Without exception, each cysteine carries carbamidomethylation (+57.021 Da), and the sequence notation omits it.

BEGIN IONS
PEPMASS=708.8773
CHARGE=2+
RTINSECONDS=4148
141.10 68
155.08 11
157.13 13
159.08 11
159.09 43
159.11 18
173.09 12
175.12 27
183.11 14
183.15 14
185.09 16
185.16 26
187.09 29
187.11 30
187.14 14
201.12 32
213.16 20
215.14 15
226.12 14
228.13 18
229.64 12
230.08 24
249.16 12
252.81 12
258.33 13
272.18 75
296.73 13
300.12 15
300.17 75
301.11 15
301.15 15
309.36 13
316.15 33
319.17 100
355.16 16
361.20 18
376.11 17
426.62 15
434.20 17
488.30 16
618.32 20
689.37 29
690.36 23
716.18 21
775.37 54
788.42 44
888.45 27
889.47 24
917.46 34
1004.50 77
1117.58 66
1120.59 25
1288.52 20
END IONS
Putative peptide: LWLSEVAALDGSR (confident, 99%)
Modifications: none; Molecular formula: C63H101N17O20; Calculated mass: 1415.7409 Da; Precursor mass error: -0.6 ppm; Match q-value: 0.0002; Source protein: Glucose-6-phosphate 1-epimerase (MMYC01_200241, A0A175WHA3); Residues: 63-75; Observed mass: 1415.740 Da
Assigned peaks: 319.17 is y3; 1004.50 is y10; 300.17 is b2; 272.18 is a2; 1117.58 is y11; 788.42 is y8; 159.09 is imm(W); 917.46 is y9; 316.15 is SEV internal; 201.12 is LS internal; 689.37 is y7; 175.12 is y1; 618.32 is y6; 434.20 is y4; 301.15 is y6-NH3^2; 183.11 is LS-H2O internal

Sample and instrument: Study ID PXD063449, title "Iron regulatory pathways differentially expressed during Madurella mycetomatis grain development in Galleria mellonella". The sample under study is from Madurella mycetomatis. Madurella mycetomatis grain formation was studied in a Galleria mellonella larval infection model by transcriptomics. Recorded for this sample: strain: MM55; material: mycelia; treatment: iron limitation; time: 7 days; medium: iron-deplete yeast nitrogen base with glucose and glutamine, pH 6.5; extract: SDS lysate, FASP tryptic digest. Protease: trypsin. Spectra from Q Exactive, fragmentation method HCD.